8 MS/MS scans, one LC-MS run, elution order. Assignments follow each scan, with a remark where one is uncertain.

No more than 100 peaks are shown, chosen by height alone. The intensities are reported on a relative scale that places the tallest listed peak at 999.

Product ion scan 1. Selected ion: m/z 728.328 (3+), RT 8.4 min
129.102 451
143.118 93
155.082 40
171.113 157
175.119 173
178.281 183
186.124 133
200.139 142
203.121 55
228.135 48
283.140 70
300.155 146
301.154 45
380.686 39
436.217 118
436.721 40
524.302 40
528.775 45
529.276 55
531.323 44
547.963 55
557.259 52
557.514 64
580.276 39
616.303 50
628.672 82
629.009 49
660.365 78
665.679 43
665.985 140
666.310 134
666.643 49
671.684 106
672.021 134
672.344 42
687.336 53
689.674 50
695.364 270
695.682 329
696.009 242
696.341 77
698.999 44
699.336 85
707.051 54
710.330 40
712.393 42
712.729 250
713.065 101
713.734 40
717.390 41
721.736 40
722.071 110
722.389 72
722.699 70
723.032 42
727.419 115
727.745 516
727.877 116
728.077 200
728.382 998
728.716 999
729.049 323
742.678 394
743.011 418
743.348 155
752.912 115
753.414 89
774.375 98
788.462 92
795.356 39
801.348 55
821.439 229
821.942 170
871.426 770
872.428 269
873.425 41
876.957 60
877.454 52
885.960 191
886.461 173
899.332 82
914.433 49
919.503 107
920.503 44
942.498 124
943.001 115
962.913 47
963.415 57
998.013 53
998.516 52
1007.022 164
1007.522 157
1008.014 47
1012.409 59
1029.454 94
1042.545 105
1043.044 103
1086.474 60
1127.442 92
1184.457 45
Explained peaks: 175.119 -> y1 | 529.276 -> y4 | 616.303 -> y5 | 687.336 -> y6 | 774.375 -> y7 | 871.426 -> y8 | 436.217 -> y8 2+ | 528.775 -> y10 2+ | 899.332 -> b8 | 1012.409 -> b9 | 1127.442 -> b10 | 1184.457 -> b11 | 801.348 -> b8-H3PO4 | 914.433 -> b9-H3PO4 | 1029.454 -> b10-H3PO4 | 1086.474 -> b11-H3PO4 | 436.721 -> y8 2+ 13C | 872.428 -> y8 13C | 873.425 -> y8 13C2
Interpretation: S(ph)RSGSSQELDGKPSASPQER (prob. 55%) / SRSGS(ph)SQELDGKPSASPQER (prob. 20%) / SRS(ph)GSSQELDGKPSASPQER (prob. 15%) / SRSGSS(ph)QELDGKPSASPQER (prob. 10%)

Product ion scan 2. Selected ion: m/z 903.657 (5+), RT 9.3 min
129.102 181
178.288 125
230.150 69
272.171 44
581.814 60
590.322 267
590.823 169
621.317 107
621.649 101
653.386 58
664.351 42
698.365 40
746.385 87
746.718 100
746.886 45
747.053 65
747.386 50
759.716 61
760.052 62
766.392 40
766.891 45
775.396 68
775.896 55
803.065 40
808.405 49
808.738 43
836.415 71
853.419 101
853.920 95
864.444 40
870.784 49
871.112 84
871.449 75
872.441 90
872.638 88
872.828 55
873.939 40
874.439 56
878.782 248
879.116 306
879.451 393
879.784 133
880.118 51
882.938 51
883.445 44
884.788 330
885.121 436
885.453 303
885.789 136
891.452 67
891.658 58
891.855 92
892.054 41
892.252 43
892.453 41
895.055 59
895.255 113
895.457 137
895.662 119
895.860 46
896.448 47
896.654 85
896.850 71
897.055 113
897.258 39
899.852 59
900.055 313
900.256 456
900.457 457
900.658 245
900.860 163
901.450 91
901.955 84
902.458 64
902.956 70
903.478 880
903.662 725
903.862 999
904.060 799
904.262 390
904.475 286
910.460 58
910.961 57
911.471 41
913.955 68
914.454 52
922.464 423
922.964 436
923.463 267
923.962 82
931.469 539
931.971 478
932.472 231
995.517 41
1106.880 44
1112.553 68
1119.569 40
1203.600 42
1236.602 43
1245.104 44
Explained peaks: 272.171 -> y2 | 653.386 -> y5 | 590.322 -> y10 2+ | 775.396 -> y14 2+ | 882.938 -> y16 2+ | 931.469 -> y17 2+ | 621.317 -> y17 3+ | 995.517 -> y18 2+ | 759.716 -> y21 3+ | 746.385 -> b19 3+ | 808.405 -> b21 3+ | 884.788 -> b23 3+ | 581.814 -> y10-NH3 2+ | 766.392 -> y14-H2O 2+ | 766.891 -> y14-NH3 2+ | 874.439 -> y16-NH3 2+ | 922.464 -> y17-H2O 2+ | 1245.104 -> y24-NH3 2+ | 1203.600 -> b21-NH3 2+ | 899.852 -> precursor-H2O 5+ | 900.055 -> precursor-NH3 5+ | 230.150 -> TK internal | 590.823 -> y10 2+ 13C | 621.649 -> y17 3+ 13C | 746.718 -> b19 3+ 13C | 747.053 -> b19 3+ 13C2 | 747.386 -> b19 3+ 13C3 | 760.052 -> y21 3+ 13C | 775.896 -> y14 2+ 13C | 808.738 -> b21 3+ 13C | 883.445 -> y16 2+ 13C | 885.121 -> b23 3+ 13C | 885.453 -> b23 3+ 13C2 | 885.789 -> b23 3+ 13C3 | 900.256 -> precursor-NH3 5+ 13C | 900.457 -> precursor-NH3 5+ 13C2 | 900.658 -> precursor-NH3 5+ 13C3 | 922.964 -> y17-H2O 2+ 13C | 923.463 -> y17-H2O 2+ 13C2 | 923.962 -> y17-H2O 2+ 13C3 | 931.971 -> y17 2+ 13C | 932.472 -> y17 2+ 13C2
Interpretation: YRRPFRPRPPQQPTTEGGDGETKPSQGPTDGSRPEPQRPR as its M+1 isotope (prob. 85%)

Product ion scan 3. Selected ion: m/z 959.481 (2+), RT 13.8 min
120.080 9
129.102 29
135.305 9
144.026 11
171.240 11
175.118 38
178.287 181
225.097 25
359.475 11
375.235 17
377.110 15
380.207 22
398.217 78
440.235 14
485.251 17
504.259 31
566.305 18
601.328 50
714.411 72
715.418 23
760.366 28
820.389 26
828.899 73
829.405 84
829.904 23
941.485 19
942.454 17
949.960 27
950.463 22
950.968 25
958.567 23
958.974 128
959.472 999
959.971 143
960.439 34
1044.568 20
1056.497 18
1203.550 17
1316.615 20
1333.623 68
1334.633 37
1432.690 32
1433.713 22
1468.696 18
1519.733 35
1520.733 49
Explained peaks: 175.118 -> y1 | 375.235 -> y3 | 601.328 -> y5 | 714.411 -> y6 | 1044.568 -> y9 | 1333.623 -> y11 | 1432.690 -> y12 | 1519.733 -> y13 | 760.366 -> y13 2+ | 828.899 -> y14 2+ | 398.217 -> b3 | 485.251 -> b4 | 1203.550 -> b10 | 1316.615 -> b11 | 820.389 -> y14-NH3 2+ | 380.207 -> b3-H2O | 566.305 -> b5-H2O | 949.960 -> precursor-H2O 2+ | 958.974 -> precursor 2+ | 225.097 -> HS internal | 377.110 -> C(cam)ES internal | 120.080 -> imm. F | 715.418 -> y6 13C | 829.405 -> y14 2+ 13C | 829.904 -> y14 2+ 13C2 | 950.463 -> precursor-H2O 2+ 13C | 950.968 -> precursor-H2O 2+ 13C2 | 959.472 -> precursor 2+ 13C | 959.971 -> precursor 2+ 13C2 | 1334.633 -> y11 13C | 1520.733 -> y13 13C
Interpretation: LFHSVC(cam)ESKDLPETVR as its M+1 isotope (prob. 99%)

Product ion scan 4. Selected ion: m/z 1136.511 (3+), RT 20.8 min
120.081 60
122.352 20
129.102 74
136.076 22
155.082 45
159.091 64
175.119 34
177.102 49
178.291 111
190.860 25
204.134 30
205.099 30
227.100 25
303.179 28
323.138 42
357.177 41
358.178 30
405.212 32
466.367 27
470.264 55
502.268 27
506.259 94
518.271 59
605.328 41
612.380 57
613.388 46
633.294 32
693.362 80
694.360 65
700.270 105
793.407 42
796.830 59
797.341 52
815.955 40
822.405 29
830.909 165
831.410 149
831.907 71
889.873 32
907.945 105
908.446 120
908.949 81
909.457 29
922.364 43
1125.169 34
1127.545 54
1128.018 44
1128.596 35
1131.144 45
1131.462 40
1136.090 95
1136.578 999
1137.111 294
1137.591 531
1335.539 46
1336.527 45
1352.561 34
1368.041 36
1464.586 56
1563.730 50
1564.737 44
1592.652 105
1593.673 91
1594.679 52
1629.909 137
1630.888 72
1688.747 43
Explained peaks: 204.134 -> y2 | 405.212 -> y4 | 506.259 -> y5 | 605.328 -> y6 | 1563.730 -> y14 | 830.909 -> y15 2+ | 907.945 -> y17 2+ | 700.270 -> b5 | 1335.539 -> b10 | 1592.652 -> b13 | 796.830 -> b13 2+ | 129.102 -> y1-H2O | 822.405 -> y15-NH3 2+ | 358.178 -> PPY internal | 120.081 -> imm. F | 136.076 -> imm. Y | 831.410 -> y15 2+ 13C | 831.907 -> y15 2+ 13C2 | 908.446 -> y17 2+ 13C | 908.949 -> y17 2+ 13C2 | 909.457 -> y17 2+ 13C3 | 1564.737 -> y14 13C
Interpretation: KC(cam)C(cam)NHPYLFDGAEPGPPYTTDMHLVTNSGK as its M+1 isotope (prob. 90%)

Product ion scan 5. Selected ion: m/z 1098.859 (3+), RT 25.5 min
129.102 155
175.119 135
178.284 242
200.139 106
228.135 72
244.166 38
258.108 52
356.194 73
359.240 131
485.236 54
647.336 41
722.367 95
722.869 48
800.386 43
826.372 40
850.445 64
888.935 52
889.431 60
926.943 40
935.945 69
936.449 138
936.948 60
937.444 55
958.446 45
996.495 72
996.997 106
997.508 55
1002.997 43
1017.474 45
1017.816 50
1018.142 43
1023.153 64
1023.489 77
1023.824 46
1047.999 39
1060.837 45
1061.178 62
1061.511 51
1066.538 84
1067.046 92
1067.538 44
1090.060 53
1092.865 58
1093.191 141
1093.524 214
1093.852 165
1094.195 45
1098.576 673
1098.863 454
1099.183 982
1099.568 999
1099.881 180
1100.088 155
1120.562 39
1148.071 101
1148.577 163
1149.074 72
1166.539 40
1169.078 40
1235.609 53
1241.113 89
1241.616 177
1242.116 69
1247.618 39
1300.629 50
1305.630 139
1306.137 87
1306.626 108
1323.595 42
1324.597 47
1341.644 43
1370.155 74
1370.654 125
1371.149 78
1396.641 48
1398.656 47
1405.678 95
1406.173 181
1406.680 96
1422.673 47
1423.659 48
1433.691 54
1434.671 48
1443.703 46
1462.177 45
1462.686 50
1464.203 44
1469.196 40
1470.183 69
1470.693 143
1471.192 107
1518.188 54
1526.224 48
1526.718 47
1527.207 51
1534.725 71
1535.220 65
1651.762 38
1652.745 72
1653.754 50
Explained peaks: 175.119 -> y1 | 647.336 -> y5 | 1305.630 -> y11 | 1434.671 -> y12 | 1652.745 -> y14 | 926.943 -> y16 2+ | 1047.999 -> y18 2+ | 1247.618 -> y22 2+ | 1018.142 -> y27 3+ | 1060.837 -> y28 3+ | 800.386 -> b7 | 958.446 -> b9 | 1396.641 -> y25-NH3 2+ | 1518.188 -> y27-NH3 2+ | 1092.865 -> precursor-NH3 3+ | 1061.178 -> y28 3+ 13C | 1061.511 -> y28 3+ 13C2 | 1093.191 -> precursor-NH3 3+ 13C | 1093.524 -> precursor-NH3 3+ 13C2 | 1093.852 -> precursor-NH3 3+ 13C3 | 1306.626 -> y11 13C | 1653.754 -> y14 13C
Interpretation: IKQDEADSALQEITVSMQ(deam)DASEQKTELER as its M+1 isotope (prob. 55%) / IKQDEADSALQ(deam)EITVSMQDASEQKTELER as its M+1 isotope (prob. 30%)

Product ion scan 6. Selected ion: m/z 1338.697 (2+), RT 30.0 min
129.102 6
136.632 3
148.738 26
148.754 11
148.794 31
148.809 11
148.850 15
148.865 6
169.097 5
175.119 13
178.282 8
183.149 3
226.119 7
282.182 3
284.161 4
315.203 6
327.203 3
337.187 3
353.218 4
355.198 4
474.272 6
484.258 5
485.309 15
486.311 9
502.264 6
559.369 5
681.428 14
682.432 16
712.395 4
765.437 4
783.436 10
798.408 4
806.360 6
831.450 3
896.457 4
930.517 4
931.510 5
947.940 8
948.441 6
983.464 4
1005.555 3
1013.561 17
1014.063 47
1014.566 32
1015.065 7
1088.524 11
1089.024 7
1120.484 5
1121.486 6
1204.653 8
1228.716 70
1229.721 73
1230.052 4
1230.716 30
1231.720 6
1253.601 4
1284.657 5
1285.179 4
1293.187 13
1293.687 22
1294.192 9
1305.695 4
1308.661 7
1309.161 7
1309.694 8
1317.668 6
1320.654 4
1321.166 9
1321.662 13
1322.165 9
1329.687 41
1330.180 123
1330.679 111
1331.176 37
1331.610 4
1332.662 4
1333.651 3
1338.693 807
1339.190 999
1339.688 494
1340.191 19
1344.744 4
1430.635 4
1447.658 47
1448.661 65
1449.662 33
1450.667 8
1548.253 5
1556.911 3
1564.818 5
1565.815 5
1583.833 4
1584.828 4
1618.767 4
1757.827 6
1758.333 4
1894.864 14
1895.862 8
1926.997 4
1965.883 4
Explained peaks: 175.119 -> y1 | 831.450 -> y7 | 930.517 -> y8 | 1228.716 -> y11 | 1013.561 -> y18 2+ | 806.360 -> b6 | 1120.484 -> b9 | 1447.658 -> b12 | 1430.635 -> b12-NH3 | 1329.687 -> precursor-NH3 2+ | 1014.063 -> y18 2+ 13C | 1014.566 -> y18 2+ 13C2 | 1015.065 -> y18 2+ 13C3 | 1121.486 -> b9 13C | 1229.721 -> y11 13C | 1230.716 -> y11 13C2 | 1231.720 -> y11 13C3 | 1330.180 -> precursor-NH3 2+ 13C | 1330.679 -> precursor-NH3 2+ 13C2 | 1331.176 -> precursor-NH3 2+ 13C3 | 1448.661 -> b12 13C | 1449.662 -> b12 13C2 | 1450.667 -> b12 13C3
Interpretation: C(cam)VFQDRGQELVDGLKVC(cam)LQAALR as its M+1 isotope (prob. 90%)

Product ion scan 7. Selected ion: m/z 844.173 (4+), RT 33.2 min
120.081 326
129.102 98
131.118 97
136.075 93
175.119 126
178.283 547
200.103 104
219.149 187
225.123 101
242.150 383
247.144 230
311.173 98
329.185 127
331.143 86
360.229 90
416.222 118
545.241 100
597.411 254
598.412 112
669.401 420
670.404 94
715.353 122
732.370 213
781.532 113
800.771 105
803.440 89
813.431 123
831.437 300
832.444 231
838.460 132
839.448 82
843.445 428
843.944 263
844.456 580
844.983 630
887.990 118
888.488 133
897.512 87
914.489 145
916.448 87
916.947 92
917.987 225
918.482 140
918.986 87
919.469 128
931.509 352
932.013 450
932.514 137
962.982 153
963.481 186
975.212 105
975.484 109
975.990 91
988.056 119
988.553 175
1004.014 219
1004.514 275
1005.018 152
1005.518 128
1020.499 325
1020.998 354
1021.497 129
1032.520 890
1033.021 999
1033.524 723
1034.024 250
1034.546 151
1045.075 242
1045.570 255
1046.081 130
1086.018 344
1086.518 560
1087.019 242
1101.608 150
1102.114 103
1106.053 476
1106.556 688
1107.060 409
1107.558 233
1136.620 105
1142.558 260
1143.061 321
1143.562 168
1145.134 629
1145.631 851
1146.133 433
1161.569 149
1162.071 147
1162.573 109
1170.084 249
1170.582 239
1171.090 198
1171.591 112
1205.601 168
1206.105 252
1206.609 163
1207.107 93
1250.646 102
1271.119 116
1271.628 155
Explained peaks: 175.119 -> y1 | 597.411 -> y5 | 781.532 -> y7 | 917.987 -> y15 2+ | 1004.014 -> y17 2+ | 1032.520 -> y18 2+ | 1106.053 -> y19 2+ | 1170.084 -> y20 2+ | 1205.601 -> y21 2+ | 1271.119 -> y22 2+ | 200.103 -> b2 | 732.370 -> b8 | 831.437 -> b9 | 1161.569 -> b12 | 545.241 -> b6-NH3 | 813.431 -> b9-H2O | 803.440 -> a9 | 331.143 -> MAQ internal | 120.081 -> imm. F | 136.075 -> imm. Y | 598.412 -> y5 13C | 832.444 -> b9 13C | 918.482 -> y15 2+ 13C | 918.986 -> y15 2+ 13C2 | 1004.514 -> y17 2+ 13C | 1005.018 -> y17 2+ 13C2 | 1005.518 -> y17 2+ 13C3 | 1033.021 -> y18 2+ 13C | 1033.524 -> y18 2+ 13C2 | 1034.024 -> y18 2+ 13C3 | 1106.556 -> y19 2+ 13C | 1107.060 -> y19 2+ 13C2 | 1107.558 -> y19 2+ 13C3 | 1162.573 -> b12 13C | 1170.582 -> y20 2+ 13C | 1171.090 -> y20 2+ 13C2 | 1171.591 -> y20 2+ 13C3 | 1206.105 -> y21 2+ 13C | 1206.609 -> y21 2+ 13C2 | 1207.107 -> y21 2+ 13C3 | 1271.628 -> y22 2+ 13C
Interpretation: QAAAYGLGVMAQFGGDNYRPFC(cam)TDALPLLVR as its M+2 isotope (prob. 99%)

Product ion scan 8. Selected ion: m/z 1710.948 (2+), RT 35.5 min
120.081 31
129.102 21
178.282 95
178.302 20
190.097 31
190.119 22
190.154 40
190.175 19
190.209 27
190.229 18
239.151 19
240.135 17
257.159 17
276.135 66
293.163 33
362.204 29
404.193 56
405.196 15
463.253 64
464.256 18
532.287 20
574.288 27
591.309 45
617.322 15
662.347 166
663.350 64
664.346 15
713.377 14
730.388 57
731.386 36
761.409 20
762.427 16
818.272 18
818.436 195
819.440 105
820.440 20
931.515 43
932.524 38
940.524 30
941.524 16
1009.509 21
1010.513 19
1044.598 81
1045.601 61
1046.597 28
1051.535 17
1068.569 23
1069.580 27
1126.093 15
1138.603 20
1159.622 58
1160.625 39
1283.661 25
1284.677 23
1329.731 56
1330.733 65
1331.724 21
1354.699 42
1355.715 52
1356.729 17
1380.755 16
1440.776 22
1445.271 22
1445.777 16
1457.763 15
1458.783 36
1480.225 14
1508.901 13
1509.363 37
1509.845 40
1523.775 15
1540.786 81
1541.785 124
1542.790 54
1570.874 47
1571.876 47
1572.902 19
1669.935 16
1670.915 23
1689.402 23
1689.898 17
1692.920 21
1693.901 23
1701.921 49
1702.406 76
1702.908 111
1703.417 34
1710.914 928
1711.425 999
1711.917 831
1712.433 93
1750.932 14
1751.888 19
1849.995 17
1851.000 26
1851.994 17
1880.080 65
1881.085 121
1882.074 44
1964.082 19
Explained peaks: 362.204 -> y4 | 463.253 -> y5 | 591.309 -> y6 | 662.347 -> y7 | 761.409 -> y8 | 818.436 -> y9 | 931.515 -> y10 | 1044.598 -> y11 | 1159.622 -> y12 | 1329.731 -> y14 | 1570.874 -> y16 | 1669.935 -> y17 | 1880.080 -> y19 | 1572.902 -> y30 2+ | 276.135 -> b3 | 404.193 -> b4 | 532.287 -> b5 | 730.388 -> b7 | 940.524 -> b9 | 1068.569 -> b10 | 1283.661 -> b12 | 1354.699 -> b13 | 1540.786 -> b14 | 1750.932 -> b16 | 1849.995 -> b17 | 129.102 -> y1-H2O | 574.288 -> y6-NH3 | 1440.776 -> y15-NH3 | 1051.535 -> b10-NH3 | 1138.603 -> b11-NH3 | 1523.775 -> b14-NH3 | 1701.921 -> precursor-NH3 2+ | 257.159 -> QK internal | 120.081 -> imm. F | 405.196 -> b4 13C | 464.256 -> y5 13C | 663.350 -> y7 13C | 731.386 -> b7 13C | 819.440 -> y9 13C | 820.440 -> y9 13C2 | 932.524 -> y10 13C | 941.524 -> b9 13C | 1045.601 -> y11 13C | 1046.597 -> y11 13C2 | 1069.580 -> b10 13C | 1160.625 -> y12 13C | 1330.733 -> y14 13C | 1541.785 -> b14 13C | 1542.790 -> b14 13C2 | 1571.876 -> y16 13C | 1851.000 -> b17 13C | 1851.994 -> b17 13C2 | 1881.085 -> y19 13C | 1882.074 -> y19 13C2
Interpretation: AGFQKPTPIQSQAWPIVLQGIDLIGVAQTGTGK as its M+1 isotope (prob. 95%) / AGFQKPTPIQSQAWPIVLQ(deam)GIDLIGVAQTGTGK (prob. 5%)

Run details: Organism(s): Mus musculus. The study asks how the NMD endonuclease SMG6 acts in male germ cells and whether it links to the chromatoid body and the piRNA pathway. Testis lysates from adult mice were immunoprecipitated with anti-SMG6, anti-SMG7 or rabbit IgG control, and the bound proteins were identified by mass spectrometry. Adult mouse testis lysate in nondenaturing buffer; IP with anti-SMG6, anti-SMG7 or rabbit IgG on Dynabeads Protein G; washed; nanoLC (C18, 30 min gradient) Orbitrap MS with HCD data-dependent acquisition. Sample details: material: chromatoid body from testis; genotype: control (Smg6 floxed, Ngn3-Cre negative); extract: DDX4 immunoprecipitation (chromatoid body isolation). Enzyme: trypsin. Spectra from LTQ Orbitrap Elite, fragmentation method HCD.